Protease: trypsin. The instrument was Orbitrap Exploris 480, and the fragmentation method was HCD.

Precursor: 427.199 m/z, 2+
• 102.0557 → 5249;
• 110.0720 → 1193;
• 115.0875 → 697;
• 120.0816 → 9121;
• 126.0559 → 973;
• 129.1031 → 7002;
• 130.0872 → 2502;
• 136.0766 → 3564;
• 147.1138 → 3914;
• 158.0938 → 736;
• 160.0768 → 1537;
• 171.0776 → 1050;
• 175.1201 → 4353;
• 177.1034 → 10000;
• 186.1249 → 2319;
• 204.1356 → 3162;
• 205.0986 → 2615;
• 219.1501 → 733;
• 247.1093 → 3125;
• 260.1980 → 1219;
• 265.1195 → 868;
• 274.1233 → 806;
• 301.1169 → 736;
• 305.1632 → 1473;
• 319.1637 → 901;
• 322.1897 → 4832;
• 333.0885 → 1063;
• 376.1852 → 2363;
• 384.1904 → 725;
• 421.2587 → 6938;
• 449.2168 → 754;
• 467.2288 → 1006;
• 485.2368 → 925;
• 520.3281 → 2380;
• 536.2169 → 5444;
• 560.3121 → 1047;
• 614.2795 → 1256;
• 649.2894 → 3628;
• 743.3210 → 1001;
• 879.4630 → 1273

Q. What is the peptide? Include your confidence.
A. GFLC(cam)GDGK
ID confidence: 99%

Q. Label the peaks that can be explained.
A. imm(F) at 120.0816 | y1-H2O at 129.1031 | y1-NH3 at 130.0872 | y1 at 147.1138 | a2 at 177.1034 | y2-H2O at 186.1249 | y2 at 204.1356 | b2 at 205.0986 | int. LC(cam) at 274.1233 | y3 at 319.1637 | int. C(cam)GD at 333.0885 | y4 at 376.1852 | y5 at 536.2169

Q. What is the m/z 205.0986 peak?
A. Assignment for m/z 205.0986: b2, i.e. the first 2 residues (GF), charge 1+.